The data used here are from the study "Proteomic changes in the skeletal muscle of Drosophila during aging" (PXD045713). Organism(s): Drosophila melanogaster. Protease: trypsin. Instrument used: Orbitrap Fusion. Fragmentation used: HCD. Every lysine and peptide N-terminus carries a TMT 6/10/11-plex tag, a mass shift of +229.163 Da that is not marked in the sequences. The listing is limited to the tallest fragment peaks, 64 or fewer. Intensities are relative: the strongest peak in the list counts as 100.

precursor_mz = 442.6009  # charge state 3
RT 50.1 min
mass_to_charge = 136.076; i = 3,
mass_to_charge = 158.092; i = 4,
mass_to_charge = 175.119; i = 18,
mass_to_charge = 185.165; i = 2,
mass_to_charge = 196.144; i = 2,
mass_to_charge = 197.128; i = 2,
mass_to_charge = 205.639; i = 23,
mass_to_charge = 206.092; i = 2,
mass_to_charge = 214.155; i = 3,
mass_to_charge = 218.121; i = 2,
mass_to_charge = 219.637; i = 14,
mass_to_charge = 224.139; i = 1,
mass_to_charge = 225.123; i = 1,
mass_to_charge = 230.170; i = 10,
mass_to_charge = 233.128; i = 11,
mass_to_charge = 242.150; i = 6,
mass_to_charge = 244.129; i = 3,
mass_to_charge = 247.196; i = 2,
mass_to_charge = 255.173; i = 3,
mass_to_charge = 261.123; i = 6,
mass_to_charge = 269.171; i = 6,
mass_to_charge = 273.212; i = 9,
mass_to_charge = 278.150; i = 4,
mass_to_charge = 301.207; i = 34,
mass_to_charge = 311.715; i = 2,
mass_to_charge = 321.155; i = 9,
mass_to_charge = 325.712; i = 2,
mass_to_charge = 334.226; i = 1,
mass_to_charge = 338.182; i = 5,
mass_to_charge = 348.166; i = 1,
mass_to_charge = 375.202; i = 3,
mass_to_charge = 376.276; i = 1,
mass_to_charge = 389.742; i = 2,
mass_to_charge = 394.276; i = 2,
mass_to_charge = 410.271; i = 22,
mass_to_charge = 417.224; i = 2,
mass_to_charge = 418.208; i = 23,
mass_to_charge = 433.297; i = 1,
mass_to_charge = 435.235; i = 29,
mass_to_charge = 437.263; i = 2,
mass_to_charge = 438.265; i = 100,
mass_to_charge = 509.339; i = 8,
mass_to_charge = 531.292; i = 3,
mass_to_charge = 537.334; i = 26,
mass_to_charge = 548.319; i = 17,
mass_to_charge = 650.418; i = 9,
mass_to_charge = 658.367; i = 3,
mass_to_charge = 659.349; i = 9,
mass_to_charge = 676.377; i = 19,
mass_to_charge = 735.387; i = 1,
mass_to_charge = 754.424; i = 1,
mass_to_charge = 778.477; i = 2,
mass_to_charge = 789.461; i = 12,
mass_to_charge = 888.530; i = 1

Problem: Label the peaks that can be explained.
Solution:
175.12: y1
338.18: y2
435.24: y3
218.12: y3^2+
548.32: y4
676.38: y5
789.46: y6
888.53: y7
301.21: b1
438.27: b2
219.64: b2^2+
537.33: b3
269.17: b3^2+
650.42: b4
325.71: b4^2+
778.48: b5
389.74: b5^2+
158.09: y1-NH3
321.16: y2-NH3
417.22: y3-H2O
418.21: y3-NH3
531.29: y4-NH3
659.35: y5-NH3
273.21: a1
410.27: a2
509.34: a3
214.16: int LQ-CO
233.13: int PY-CO
242.15: int LQ
261.12: int PY
136.08: Imm-Y
230.17: intact tag

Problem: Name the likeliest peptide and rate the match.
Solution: AHVLQLPYR
Match confidence: very strong, 99%
Runners-up: none in contention

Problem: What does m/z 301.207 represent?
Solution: m/z 301.207 is due to b1, that is, the first residue (A), charge 1+.

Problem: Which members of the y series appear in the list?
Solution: y1, y2, y3, y4, y5, y6 and y7.

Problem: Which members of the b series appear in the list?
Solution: b1, b2, b3, b4 and b5.

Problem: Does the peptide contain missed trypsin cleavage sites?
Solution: No, none.